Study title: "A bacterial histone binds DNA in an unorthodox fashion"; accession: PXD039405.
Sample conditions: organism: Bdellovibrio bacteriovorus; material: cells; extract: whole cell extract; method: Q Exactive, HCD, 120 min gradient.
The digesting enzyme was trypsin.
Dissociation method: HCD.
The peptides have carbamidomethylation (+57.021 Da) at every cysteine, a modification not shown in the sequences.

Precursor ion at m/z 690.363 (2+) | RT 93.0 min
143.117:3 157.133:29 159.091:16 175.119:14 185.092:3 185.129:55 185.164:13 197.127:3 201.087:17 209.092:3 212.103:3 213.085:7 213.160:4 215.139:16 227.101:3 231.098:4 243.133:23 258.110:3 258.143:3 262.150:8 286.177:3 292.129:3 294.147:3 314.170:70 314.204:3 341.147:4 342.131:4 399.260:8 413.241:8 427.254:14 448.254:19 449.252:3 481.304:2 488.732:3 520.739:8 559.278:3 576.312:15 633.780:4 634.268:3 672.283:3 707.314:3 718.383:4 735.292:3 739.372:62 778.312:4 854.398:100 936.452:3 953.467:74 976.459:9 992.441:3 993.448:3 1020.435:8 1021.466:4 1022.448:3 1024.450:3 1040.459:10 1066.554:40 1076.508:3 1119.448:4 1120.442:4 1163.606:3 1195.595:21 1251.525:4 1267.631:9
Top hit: LAELVDYQSVSR
Conf.: near certain
Molecular formula: C60H98N16O21
Calculated monoisotopic mass: 1378.7092 Da
Explained intensity: 78%
Bond coverage: 9 of 11
Precursor neutral mass: 1378.711 Da
Residues the ladder does not order: L1-A2, S9-V10
Peak identities: a2 = 157.133; y1 = 175.119; b2 = 185.129; int. LV-28 = 185.164; int. AE = 201.087; int. LV = 213.160; int. EL-28 = 215.139; int. EL = 243.133; y2 = 262.150; a3 = 286.177; int. YQ = 292.129; b3 = 314.170; a4 = 399.260; int. AELV = 413.241; b4 = 427.254; y4 = 448.254; y5-17 = 559.278; y5 = 576.312; y6 = 739.372; y7 = 854.398; y8 = 953.467; y9 = 1066.554; y10 = 1195.595